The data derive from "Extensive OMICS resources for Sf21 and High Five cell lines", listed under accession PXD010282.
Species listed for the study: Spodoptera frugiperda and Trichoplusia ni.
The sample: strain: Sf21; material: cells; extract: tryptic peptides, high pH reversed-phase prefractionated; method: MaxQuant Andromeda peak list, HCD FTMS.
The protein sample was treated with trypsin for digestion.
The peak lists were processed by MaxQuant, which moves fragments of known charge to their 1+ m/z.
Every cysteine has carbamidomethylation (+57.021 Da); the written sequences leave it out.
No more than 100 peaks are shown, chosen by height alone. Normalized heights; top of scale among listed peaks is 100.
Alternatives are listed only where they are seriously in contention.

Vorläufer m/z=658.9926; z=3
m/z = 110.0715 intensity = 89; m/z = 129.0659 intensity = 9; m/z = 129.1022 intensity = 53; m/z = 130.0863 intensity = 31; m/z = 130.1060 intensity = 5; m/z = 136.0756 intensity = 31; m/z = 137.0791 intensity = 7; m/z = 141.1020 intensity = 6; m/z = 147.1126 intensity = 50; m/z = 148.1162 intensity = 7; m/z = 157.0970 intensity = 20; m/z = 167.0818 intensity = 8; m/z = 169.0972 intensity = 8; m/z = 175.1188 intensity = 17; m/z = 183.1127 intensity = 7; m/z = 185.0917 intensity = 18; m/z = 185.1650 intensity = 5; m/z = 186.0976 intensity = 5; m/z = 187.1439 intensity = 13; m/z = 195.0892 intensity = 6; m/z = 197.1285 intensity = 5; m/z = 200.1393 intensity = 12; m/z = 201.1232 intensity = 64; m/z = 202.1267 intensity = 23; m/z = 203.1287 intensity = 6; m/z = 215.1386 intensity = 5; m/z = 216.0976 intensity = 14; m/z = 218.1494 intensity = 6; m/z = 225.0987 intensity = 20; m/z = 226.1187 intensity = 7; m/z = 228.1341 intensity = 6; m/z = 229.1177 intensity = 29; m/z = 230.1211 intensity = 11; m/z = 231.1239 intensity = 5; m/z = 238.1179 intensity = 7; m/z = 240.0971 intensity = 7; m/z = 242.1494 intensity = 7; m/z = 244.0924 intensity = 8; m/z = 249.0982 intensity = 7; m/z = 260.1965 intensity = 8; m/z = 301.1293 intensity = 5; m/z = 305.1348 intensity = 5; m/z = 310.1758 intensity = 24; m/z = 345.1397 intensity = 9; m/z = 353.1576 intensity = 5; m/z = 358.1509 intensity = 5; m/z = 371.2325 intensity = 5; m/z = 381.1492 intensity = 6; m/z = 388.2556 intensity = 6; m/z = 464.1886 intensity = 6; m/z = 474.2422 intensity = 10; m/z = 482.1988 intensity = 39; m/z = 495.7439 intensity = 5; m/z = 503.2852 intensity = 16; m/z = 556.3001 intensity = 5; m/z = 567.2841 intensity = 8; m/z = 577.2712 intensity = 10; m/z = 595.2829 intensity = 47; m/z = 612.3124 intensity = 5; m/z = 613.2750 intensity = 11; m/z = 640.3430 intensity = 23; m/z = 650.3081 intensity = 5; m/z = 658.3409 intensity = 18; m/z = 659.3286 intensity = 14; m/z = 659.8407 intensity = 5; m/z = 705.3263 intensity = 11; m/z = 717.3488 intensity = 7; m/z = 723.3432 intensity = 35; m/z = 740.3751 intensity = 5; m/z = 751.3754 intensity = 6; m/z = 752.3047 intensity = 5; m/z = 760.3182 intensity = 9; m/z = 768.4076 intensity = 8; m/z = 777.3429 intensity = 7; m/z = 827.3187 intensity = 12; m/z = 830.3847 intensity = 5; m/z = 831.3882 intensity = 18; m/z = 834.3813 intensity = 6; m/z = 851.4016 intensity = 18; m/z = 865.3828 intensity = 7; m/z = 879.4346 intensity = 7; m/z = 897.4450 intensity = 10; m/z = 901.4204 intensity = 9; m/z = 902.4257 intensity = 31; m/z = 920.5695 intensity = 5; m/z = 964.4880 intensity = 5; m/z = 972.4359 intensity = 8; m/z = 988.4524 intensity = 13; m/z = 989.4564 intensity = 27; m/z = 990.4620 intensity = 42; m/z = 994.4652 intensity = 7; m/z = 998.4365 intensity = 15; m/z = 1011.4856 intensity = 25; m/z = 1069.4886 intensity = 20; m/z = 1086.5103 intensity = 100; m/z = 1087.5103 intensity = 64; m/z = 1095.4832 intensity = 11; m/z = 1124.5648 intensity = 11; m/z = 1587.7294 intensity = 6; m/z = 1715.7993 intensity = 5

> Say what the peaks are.
147.1126 y1 +K, 260.1965 y2 +L, 388.2556 y3 +Q, 503.2852 y4 +D, 640.3430 y5 +H, 768.4076 y6 +Q, 897.4450 y7 +E, 1011.4856 y8 +N, 1124.5648 y9 +L, 225.0987 b2 +HS, 353.1576 b3 +Q, 482.1988 b4 +E, 595.2829 b5 +L, 723.3432 b6 +Q, 851.4016 b7 +Q, 964.4880 b8 +L, 1587.7294 b13, 1715.7993 b14 +Q, 129.1022 y1-18, 130.0863 y1-17, 371.2325 y3-17, 751.3754 y6-17, 879.4346 y7-18, 994.4652 y8-17, 464.1886 b4-18, 577.2712 b5-18, 705.3263 b6-18, 834.3813 b7-17, 474.2422 b8-17^2+, 345.1397 internal SQE, 381.1492 internal QHD, 110.0715 imm H, 130.1060 y1-18 isotope, 148.1162 y1 isotope

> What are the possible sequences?
#1 HSQELQQLNEQHDQLK - high, 99%

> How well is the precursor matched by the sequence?
We calculate m/z 658.9924, so the error is +0.2 ppm.

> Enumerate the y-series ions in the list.
y1, y2, y3, y4, y5, y6, y7, y8 and y9.